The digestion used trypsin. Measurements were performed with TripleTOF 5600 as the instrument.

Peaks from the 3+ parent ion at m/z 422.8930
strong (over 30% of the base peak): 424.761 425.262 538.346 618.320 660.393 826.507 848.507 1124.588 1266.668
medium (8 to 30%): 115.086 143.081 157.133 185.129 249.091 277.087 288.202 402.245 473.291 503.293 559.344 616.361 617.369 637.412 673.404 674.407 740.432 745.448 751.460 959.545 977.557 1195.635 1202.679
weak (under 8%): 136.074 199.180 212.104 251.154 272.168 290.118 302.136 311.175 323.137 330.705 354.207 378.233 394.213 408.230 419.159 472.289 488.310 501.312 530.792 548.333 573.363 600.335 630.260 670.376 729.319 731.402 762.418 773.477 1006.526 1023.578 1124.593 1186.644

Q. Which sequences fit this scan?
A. AAM(+15.99)EPNVIHIR
Reliability: confident

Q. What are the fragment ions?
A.
115.086 a2+
143.081 b2+
288.202 y2+
290.118 b3+
408.230 y3-NH3+
419.159 b4+
424.761 y7++
425.262 y3+
538.346 y4+
630.260 b6+
637.412 y5+
729.319 b7+
751.460 y6+
848.507 y7+
959.545 y8-H2O+
977.557 y8+
1124.588 y9+
1195.635 y10+
1266.668 p+

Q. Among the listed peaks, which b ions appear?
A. b2, b3, b4, b6 and b7.

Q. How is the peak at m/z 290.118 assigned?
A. Peak at m/z 290.118, assigned b3+: the first 3 residues (AAM), charge 1+.

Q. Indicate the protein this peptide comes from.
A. Polycystin family receptor for egg jelly (A0A8D0Z542), residues 279 to 289; it is shared, with other genes numbering 3.

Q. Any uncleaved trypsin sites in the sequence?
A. Zero.